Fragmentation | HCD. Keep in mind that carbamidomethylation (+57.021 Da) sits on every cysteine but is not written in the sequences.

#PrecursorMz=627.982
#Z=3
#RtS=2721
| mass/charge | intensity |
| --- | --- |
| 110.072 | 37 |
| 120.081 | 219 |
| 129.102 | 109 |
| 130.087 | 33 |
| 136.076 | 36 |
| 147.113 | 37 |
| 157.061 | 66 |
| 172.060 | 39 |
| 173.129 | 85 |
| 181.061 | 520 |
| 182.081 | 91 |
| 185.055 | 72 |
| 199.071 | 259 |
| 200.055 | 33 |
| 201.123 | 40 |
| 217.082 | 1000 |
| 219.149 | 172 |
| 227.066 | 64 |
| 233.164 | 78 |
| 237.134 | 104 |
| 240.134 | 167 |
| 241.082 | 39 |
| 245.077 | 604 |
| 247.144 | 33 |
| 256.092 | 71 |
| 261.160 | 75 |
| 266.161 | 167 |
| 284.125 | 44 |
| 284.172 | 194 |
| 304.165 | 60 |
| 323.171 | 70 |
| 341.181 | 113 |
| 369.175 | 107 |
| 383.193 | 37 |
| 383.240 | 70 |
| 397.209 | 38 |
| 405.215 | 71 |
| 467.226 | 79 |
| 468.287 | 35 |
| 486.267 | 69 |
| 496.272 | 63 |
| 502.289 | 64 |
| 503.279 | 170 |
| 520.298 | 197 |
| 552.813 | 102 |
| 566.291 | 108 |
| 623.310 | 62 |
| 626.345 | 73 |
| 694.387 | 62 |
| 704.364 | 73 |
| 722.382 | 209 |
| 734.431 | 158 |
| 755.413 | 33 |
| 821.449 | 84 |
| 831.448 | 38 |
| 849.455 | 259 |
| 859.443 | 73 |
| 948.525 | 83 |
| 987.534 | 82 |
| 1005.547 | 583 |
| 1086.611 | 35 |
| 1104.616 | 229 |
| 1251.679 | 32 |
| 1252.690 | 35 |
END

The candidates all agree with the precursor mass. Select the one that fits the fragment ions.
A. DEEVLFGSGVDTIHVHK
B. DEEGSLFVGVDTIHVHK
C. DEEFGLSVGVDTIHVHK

B, i.e. DEEGSLFVGVDTIHVHK.

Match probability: 99%
Peak labels:
y1	147.113
y2	284.172
y3	383.240
y4	520.298
y6	734.431
y7	849.455
y8	948.525
y9	1005.547
y9 2+	503.279
y10	1104.616
y10 2+	552.813
y11	1251.679
y11 2+	626.345
b2	245.077
y1-H2O	129.102
y1-NH3	130.087
y2-H2O	266.161
y4-H2O	502.289
y7-H2O	831.448
y9-H2O	987.534
y10-H2O	1086.611
b2-H2O	227.066
a2	217.082
SL-CO internal	173.129
SL internal	201.123
FV-CO internal	219.149
LF-CO internal	233.164
HV internal	237.134
FV internal	247.144
LF internal	261.160
FVG internal	304.165
GSLF internal	405.215
DTIH internal	467.226
immonium H	110.072
immonium F	120.081
y11 13C	1252.690